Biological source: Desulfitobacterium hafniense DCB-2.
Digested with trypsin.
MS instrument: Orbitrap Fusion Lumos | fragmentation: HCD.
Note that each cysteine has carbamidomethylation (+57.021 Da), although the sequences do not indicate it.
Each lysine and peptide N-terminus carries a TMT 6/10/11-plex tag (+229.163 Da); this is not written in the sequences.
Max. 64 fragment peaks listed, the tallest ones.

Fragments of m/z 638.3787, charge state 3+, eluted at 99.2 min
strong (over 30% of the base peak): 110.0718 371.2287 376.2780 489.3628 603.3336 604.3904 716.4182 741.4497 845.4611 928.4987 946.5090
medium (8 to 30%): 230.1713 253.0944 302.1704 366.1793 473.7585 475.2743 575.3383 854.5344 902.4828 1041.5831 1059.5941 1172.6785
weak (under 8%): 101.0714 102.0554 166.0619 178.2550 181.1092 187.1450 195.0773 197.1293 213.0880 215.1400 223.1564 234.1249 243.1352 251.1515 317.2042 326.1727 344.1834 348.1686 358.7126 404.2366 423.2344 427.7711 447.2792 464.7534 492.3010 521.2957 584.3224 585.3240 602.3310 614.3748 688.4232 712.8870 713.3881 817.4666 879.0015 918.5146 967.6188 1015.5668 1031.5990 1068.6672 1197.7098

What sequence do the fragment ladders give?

Precursor: m/z 638.3787; charge: 3+; neutral mass: 1912.114 Da.

y series, C-terminal residue first, counted from water plus a proton (19.018):
y1 376.2780: +357.2602 = K(+229.16)
y2 489.3628: +113.0848 = L/I
y3 604.3904: +115.0276 = D
y4 741.4497: +137.0593 = H
y5 854.5344: +113.0847 = L/I
y6 967.6188: +113.0844 = L/I
y7 1068.6672: +101.0484 = T
y8 1197.7098: +129.0426 = E
The last y ion falls 715.41 short of MH+, which corresponds to an unassigned stretch

From the N-terminus, the b series, with one proton (1.007) as its origin:
b1 317.2042: +316.1969 = S with the terminal +229.16
b2 404.2366: +87.0324 = S
b3 475.2743: +71.0377 = A
b4 603.3336: +128.0593 = Q
b5 716.4182: +113.0846 = L/I
b6 845.4611: +129.0429 = E
b7 946.5090: +101.0479 = T
b8 1059.5941: +113.0851 = L/I
b9 1172.6785: +113.0844 = L/I

The matched peptide is SSAQIETIIHDIK, calculated mass 1912.104 Da. Telling L from I takes more than these masses.

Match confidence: 99%
Assignments:
b4 603.3336
y3 604.3904
y2 489.3628
y4 741.4497
b7 946.5090
b6 845.4611
b5 716.4182
y4++ 371.2287
y1 376.2780
b7-H2O 928.4987
imm(H) 110.0718
b3 475.2743
y5 854.5344
int. HD 253.0944
whole tag 230.1713
b8 1059.5941
b8-H2O 1041.5831
a4 575.3383
int. IHD 366.1793
b9 1172.6785
a7 918.5146
int. IH 251.1515
b2 404.2366
int. IET-H2O 326.1727
a5 688.4232
a8 1031.5990
a6 817.4666
int. IE 243.1352
y7 1068.6672
a3 447.2792
b1 317.2042
imm(E) 102.0554
y5++ 427.7711
b11++ iso1 713.3881
y6 967.6188
int. TI-CO 187.1450
int. TI 215.1400
b11++ 712.8870
int. IET 344.1834
int. IH-CO 223.1564
y8 1197.7098
int. TI-H2O 197.1293
b4-H2O 585.3240
imm(Q) 101.0714